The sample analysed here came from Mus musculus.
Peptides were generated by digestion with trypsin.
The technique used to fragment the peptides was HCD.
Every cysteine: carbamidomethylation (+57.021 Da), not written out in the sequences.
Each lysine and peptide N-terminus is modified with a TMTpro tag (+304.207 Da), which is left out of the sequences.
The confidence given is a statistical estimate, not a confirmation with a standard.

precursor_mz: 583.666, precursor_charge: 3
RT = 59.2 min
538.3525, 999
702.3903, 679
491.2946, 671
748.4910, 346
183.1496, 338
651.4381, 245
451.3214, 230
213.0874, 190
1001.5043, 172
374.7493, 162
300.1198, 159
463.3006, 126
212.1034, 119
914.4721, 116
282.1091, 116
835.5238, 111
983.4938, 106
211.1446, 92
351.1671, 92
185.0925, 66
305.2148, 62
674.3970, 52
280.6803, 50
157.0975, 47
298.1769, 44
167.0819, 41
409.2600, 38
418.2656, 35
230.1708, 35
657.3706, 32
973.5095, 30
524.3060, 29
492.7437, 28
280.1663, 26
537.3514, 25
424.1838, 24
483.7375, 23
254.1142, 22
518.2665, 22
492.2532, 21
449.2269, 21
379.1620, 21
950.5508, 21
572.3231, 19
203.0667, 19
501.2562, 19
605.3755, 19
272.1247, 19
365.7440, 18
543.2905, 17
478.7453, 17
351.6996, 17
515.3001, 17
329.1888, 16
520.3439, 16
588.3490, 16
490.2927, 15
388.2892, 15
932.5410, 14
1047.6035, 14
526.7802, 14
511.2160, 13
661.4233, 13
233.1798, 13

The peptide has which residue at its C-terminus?
K (lysine).

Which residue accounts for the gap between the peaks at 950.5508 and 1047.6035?
The observed gap, 97.0527, agrees with the residue mass of proline (P), 97.0528.

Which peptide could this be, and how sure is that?
WPNPDSPISK
Estimated confidence: 99%
Not ruled out: nothing close

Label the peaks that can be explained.
157.0975 internal SP-CO, 167.0819 internal SP-H2O, 183.1496 internal PI-CO, 185.0925 internal SP, 203.0667 internal DS, 211.1446 internal PI, 212.1034 internal PN, 213.0874 internal PD, 280.1663 internal SPI-H2O, 282.1091 internal PDS-H2O, 298.1769 internal SPI, 300.1198 internal PDS, 305.2148 tag ion, 365.7440 y4-H2O^2, 374.7493 y4^2, 409.2600 y5-H2O^2, 418.2656 y5^2, 424.1838 internal PNPD, 451.3214 y1, 463.3006 a1, 491.2946 b1, 511.2160 internal PNPDS, 515.3001 y7-H2O^2, 520.3439 y2-H2O, 524.3060 y7^2, 538.3525 y2, 572.3231 y8-H2O^2, 588.3490 b2, 651.4381 y3, 674.3970 a3, 702.3903 b3, 748.4910 y4, 835.5238 y5, 914.4721 b5, 932.5410 y6-H2O, 950.5508 y6, 973.5095 a6, 983.4938 b6-H2O, 1001.5043 b6, 1047.6035 y7